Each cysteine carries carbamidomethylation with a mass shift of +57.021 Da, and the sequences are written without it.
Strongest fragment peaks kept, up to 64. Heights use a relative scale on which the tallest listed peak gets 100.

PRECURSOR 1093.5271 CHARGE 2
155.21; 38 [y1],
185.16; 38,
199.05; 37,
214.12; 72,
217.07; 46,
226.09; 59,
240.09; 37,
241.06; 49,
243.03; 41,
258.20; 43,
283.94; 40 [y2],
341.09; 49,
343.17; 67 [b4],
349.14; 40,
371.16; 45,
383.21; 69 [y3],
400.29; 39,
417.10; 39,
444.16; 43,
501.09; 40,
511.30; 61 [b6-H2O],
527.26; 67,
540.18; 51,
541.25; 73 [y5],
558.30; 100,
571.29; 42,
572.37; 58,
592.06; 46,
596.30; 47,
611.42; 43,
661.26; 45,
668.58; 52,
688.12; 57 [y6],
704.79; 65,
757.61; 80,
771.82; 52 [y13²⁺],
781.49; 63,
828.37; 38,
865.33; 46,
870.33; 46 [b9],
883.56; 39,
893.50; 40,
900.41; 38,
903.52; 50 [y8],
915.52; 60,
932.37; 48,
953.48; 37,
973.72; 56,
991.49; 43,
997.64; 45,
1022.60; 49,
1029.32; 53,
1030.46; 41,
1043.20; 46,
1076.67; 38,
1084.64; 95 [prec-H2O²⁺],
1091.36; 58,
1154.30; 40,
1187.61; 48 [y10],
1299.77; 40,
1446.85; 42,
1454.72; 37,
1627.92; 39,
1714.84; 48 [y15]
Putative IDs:
1. GDVAEGDLIEHFSQFGTVEK[Label:13C(6)15N(2)] (firm)
Modifications: a heavy SILAC label on K20 | Molecular formula: C90[13C]6H144N22[15N]2O34 | Precursor error: -1.0 ppm | Intensity explained: 23% | Cleavages seen: 11 of 19 | From protein: Heterogeneous nuclear ribonucleoprotein A0 (HNRNPA0, Q13151) | Organism: Homo sapiens

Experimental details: Species: Homo sapiens. Conditions of this sample: strain: HEK293 Flp-In T-REx; material: whole cell lysate; medium: SILAC DMEM high glucose with 10% dialyzed FBS; time: 72 h after siRNA transfection; silac mix: TRABD siRNA versus non-targeting siRNA. The digesting enzyme was trypsin. Tandem mass spectra were obtained on Orbitrap Ascend by means of HCD fragmentation. Expect fragment mass errors of up to 0.5 m/z.